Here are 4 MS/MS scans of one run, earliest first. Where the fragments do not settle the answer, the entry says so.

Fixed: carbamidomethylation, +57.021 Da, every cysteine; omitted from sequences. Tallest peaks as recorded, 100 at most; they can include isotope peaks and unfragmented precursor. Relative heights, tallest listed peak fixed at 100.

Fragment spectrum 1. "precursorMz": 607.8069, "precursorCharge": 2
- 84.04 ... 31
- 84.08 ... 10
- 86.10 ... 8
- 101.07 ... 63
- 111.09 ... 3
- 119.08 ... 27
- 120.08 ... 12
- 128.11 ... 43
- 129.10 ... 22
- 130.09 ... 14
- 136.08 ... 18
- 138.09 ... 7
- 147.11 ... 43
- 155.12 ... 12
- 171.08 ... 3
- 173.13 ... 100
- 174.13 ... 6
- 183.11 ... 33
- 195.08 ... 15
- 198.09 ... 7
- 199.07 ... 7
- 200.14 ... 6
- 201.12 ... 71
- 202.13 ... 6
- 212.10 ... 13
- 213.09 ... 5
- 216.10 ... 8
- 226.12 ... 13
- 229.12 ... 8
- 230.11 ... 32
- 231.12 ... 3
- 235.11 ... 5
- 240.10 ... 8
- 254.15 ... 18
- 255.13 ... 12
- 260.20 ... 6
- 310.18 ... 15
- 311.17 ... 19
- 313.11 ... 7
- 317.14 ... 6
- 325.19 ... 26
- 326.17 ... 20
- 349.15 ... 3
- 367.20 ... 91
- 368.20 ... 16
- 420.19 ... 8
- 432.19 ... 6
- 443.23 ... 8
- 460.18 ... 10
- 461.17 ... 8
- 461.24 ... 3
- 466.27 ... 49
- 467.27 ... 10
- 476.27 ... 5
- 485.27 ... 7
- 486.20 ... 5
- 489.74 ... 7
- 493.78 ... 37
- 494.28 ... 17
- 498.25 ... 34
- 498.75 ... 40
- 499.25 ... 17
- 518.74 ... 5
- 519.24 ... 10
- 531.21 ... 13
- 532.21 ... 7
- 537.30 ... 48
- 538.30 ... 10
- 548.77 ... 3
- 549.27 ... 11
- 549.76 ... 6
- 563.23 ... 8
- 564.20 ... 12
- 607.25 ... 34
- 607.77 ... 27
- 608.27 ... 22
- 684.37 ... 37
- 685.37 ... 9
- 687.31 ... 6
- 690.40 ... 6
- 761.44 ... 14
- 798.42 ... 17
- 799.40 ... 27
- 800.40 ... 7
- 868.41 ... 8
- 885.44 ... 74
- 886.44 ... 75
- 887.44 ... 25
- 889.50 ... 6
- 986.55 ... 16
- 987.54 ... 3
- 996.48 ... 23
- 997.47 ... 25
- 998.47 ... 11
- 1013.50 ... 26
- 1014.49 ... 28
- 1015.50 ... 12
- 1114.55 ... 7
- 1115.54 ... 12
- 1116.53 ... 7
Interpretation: no reliable match
Measured neutral mass: 1213.599 Da
Seems to contain ions of: VTQSNFAVGYK/2 at m/z 607.31, with 147.11 = y1, 201.12 = b2, 310.18 = y2, 367.20 = y3, 466.27 = y4, 537.30 = y5, 684.37 = y6, 798.42 = y7, 885.44 = y8, 1013.50 = y9, 1114.55 = y10

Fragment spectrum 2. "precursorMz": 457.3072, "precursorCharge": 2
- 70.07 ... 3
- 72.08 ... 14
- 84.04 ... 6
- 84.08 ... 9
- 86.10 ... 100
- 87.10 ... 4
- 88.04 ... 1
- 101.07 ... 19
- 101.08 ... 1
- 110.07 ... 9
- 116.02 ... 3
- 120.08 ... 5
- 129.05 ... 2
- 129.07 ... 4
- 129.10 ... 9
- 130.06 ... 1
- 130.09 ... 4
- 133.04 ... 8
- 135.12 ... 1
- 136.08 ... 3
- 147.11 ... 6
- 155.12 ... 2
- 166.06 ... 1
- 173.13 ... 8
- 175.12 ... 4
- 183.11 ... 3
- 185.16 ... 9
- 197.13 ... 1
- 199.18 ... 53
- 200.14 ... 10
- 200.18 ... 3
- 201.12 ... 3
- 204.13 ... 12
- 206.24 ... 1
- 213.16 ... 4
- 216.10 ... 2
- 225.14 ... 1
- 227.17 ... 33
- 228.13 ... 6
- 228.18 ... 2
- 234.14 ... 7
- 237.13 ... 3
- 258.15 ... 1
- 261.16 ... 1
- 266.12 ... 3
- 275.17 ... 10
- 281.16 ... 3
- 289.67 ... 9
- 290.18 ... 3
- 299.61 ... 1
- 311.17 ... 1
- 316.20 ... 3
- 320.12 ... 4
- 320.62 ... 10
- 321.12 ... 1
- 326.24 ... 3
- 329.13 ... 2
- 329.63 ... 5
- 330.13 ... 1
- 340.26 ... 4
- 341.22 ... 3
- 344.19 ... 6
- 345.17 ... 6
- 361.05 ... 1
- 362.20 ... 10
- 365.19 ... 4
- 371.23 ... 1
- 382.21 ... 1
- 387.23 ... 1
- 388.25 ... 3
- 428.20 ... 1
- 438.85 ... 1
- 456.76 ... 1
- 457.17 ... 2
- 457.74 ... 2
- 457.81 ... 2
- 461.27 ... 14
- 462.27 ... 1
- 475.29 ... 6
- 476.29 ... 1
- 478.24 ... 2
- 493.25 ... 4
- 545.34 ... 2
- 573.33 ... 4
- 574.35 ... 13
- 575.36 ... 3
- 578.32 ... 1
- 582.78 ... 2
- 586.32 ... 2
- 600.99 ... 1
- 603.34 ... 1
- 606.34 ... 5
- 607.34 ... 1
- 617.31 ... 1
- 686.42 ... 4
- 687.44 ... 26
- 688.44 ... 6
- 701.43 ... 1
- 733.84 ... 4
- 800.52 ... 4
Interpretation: LLLLVQSK (98%)
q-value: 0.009
Measured neutral mass: 912.600 Da
Order taken from the database: none
Fragment assignments: 86.10 = Imm-L/I, 199.18 = a2, 227.17 = b2, 687.44 = y6, 101.07 = Imm-Q, 461.27 = y4, 72.08 = Imm-V, 574.35 = y5, 362.20 = y3, 129.10 = y1-18, 84.08 = Imm-K-17, 185.16 = internal-LV-28, 234.14 = y2, 688.44 = y6 iso1, 147.11 = y1, 344.19 = y3-18, 84.04 = Imm-Q-17, 345.17 = y3-17, 340.26 = b3, 800.52 = y7, 130.09 = y1-17, 87.10 = Imm-L/I iso1, 213.16 = internal-LV, 326.24 = internal-LLV, 200.18 = a2 iso1, 575.36 = y5 iso1, 341.22 = internal-LVQ, 228.18 = b2 iso1, 216.10 = internal-QS, 462.27 = y4 iso1
Likely also present: GAVHQLCQSLAGK/3 at m/z 456.91, with 129.07 = b2, 204.13 = y2, 228.13 = b3, 275.17 = y3, 365.19 = b4, 388.25 = y4, 475.29 = y5, 493.25 = b5, 603.34 = y6

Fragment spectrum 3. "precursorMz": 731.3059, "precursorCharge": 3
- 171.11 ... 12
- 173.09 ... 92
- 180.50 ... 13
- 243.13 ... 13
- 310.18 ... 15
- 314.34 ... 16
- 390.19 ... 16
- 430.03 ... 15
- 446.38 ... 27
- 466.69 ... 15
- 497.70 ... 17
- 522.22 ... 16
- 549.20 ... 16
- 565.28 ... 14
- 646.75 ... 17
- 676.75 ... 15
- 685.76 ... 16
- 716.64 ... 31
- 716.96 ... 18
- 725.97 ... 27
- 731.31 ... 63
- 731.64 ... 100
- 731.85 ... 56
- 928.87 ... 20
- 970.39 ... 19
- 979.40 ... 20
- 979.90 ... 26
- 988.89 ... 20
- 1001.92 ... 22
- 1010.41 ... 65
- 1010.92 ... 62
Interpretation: no reliable match
Measured neutral mass: 2190.896 Da

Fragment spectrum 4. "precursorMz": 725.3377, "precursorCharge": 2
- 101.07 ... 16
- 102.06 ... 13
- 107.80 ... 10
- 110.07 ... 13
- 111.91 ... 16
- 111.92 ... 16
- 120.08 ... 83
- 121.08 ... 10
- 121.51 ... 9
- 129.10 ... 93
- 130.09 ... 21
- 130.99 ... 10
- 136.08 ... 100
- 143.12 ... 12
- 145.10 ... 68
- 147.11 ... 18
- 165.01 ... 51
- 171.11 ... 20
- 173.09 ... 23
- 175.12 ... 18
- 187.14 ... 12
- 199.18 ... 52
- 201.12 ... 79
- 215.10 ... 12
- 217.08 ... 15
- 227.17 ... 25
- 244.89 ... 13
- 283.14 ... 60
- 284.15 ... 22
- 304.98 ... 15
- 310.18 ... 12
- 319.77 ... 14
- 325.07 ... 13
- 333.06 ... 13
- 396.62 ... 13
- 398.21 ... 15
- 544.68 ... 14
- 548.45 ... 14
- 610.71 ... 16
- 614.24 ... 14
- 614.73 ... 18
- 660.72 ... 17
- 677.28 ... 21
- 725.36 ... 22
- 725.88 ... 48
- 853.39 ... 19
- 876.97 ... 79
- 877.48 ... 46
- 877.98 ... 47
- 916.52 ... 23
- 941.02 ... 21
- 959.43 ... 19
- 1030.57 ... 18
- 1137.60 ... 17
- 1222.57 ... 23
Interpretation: no reliable match
Measured neutral mass: 1448.661 Da

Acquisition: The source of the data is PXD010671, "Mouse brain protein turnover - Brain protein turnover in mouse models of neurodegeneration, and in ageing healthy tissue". Source organism: Mus musculus. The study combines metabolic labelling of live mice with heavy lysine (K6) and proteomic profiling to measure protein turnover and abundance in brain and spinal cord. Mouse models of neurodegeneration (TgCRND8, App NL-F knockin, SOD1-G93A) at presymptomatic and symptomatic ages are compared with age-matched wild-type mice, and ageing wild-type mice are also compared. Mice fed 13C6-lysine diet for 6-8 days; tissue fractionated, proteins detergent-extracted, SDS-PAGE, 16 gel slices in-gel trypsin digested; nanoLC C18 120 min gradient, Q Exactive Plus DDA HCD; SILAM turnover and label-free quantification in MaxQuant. The sample: medium: heavy lysine (13C6-lysine) diet. Digestion was done with trypsin. Precursors were fragmented using HCD.